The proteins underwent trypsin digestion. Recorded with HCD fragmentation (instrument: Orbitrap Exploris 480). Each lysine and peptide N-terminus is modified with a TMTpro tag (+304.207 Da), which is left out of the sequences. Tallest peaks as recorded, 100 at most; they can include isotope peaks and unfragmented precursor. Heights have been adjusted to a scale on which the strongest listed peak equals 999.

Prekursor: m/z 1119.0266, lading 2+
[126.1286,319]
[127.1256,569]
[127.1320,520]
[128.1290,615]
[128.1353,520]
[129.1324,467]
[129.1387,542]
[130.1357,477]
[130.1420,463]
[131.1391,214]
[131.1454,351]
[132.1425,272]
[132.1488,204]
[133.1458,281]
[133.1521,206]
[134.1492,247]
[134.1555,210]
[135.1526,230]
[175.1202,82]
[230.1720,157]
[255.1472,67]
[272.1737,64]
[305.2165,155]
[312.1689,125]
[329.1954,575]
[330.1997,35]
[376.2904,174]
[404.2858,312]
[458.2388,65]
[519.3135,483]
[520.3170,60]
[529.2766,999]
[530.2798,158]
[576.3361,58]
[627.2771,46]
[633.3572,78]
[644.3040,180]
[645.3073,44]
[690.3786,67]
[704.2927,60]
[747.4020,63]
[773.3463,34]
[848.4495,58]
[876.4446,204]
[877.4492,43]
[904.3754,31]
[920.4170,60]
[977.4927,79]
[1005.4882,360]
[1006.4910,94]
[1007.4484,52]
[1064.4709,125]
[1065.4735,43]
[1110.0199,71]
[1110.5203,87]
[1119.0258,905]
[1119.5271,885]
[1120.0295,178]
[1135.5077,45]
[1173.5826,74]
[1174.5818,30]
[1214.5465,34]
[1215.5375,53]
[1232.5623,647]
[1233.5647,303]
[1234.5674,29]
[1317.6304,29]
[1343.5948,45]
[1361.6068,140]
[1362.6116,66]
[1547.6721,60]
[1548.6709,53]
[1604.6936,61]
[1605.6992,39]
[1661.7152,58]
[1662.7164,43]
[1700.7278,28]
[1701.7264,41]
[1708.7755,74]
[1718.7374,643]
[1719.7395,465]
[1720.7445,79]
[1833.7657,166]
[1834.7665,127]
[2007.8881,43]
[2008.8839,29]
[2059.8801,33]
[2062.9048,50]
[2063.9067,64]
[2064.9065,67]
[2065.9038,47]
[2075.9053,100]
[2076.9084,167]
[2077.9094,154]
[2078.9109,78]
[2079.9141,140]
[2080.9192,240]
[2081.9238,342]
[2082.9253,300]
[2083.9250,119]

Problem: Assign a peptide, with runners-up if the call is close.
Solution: VDGGGGEEPAGSFEDAEGPR, very strong

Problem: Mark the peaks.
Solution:
- 126.1286: reporter
- 127.1256: reporter
- 127.1320: reporter
- 128.1290: reporter
- 128.1353: reporter
- 129.1324: reporter
- 129.1387: reporter
- 130.1357: reporter
- 130.1420: reporter
- 131.1391: reporter
- 131.1454: reporter
- 132.1425: reporter
- 132.1488: reporter
- 133.1458: reporter
- 133.1521: reporter
- 134.1492: reporter
- 134.1555: reporter
- 135.1526: reporter
- 175.1202: y1
- 255.1472: y2-NH3
- 272.1737: y2
- 305.2165: tag ion
- 312.1689: y3-NH3
- 329.1954: y3
- 330.1997: y3 iso1
- 376.2904: a1
- 404.2858: b1
- 458.2388: y4
- 519.3135: b2
- 520.3170: b2 iso1
- 529.2766: y5
- 530.2798: y5 iso1
- 576.3361: b3
- 627.2771: y6-NH3
- 633.3572: b4
- 644.3040: y6
- 645.3073: y6 iso1
- 690.3786: b5
- 747.4020: b6
- 773.3463: y7
- 848.4495: a7
- 876.4446: b7
- 877.4492: b7 iso1
- 920.4170: y8
- 977.4927: a8
- 1005.4882: b8
- 1006.4910: b8 iso1
- 1007.4484: y9
- 1064.4709: y10
- 1065.4735: y10 iso1
- 1110.0199: precursor-H2O++
- 1110.5203: precursor-H2O++ iso1
- 1119.0258: precursor++
- 1119.5271: precursor++ iso1
- 1120.0295: precursor++ iso2
- 1135.5077: y11
- 1173.5826: b10
- 1174.5818: b10 iso1
- 1214.5465: y12-H2O
- 1215.5375: y12-NH3
- 1232.5623: y12
- 1233.5647: y12 iso1
- 1234.5674: y12 iso2
- 1317.6304: b12
- 1343.5948: y13-H2O
- 1361.6068: y13
- 1362.6116: y13 iso1
- 1547.6721: y15
- 1548.6709: y15 iso1
- 1604.6936: y16
- 1605.6992: y16 iso1
- 1661.7152: y17
- 1662.7164: y17 iso1
- 1700.7278: y18-H2O
- 1701.7264: y18-H2O iso1
- 1708.7755: b15
- 1718.7374: y18
- 1719.7395: y18 iso1
- 1720.7445: y18 iso2
- 1833.7657: y19
- 1834.7665: y19 iso1

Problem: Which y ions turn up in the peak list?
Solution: y1, y2, y3, y4, y5, y6, y7, y8, y9, y10, y11, y12, y13, y15, y16, y17, y18 and y19.

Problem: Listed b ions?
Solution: b1, b2, b3, b4, b5, b6, b7, b8, b10, b12 and b15.